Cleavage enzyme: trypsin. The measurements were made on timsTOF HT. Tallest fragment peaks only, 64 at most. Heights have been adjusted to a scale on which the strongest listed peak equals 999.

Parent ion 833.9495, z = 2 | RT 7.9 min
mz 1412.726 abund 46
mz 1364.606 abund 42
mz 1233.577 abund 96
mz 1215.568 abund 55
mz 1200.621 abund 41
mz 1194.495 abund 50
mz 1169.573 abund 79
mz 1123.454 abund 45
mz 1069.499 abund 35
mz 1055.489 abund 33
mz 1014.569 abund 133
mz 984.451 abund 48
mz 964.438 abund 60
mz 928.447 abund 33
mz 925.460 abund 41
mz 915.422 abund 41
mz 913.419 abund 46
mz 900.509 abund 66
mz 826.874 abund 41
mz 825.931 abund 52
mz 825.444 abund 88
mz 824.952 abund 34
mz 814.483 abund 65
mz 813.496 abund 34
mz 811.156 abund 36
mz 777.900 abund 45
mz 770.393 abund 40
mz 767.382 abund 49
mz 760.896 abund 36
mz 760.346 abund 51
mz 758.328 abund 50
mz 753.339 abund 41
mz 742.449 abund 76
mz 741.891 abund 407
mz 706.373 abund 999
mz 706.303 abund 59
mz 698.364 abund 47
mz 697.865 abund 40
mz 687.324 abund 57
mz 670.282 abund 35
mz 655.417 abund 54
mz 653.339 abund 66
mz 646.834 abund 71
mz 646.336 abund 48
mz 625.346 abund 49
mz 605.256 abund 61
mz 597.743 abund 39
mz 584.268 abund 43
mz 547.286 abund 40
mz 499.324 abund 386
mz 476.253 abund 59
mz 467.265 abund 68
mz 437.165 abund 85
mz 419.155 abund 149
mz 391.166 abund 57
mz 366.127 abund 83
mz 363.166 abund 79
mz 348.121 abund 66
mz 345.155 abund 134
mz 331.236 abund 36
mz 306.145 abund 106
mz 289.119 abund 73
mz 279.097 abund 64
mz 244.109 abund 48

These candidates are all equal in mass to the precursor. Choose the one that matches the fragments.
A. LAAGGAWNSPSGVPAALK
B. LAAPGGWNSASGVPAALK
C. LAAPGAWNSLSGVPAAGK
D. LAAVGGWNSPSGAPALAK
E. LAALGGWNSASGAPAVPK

Option B. Compare the matched b and y ions: 8 for A, 15 for B, 2 for C, 4 for D and 2 for E.

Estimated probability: 99%
Peak labels: 331.236 y3 | 499.324 y5 | 655.417 y7 | 742.449 y8 | 813.496 y9 | 900.509 y10 | 1014.569 y11 | 1200.621 y12 | 706.373 y15 2+ | 741.891 y16 2+ | 467.265 b6 | 653.339 b7 | 767.382 b8 | 925.460 b10 | 1069.499 b12 | 697.865 y15-NH3 2+ | 625.346 a7 | 824.952 parent-H2O 2+ | 825.444 parent-NH3 2+ | 244.109 GW internal | 698.364 y15-NH3 2+ isotope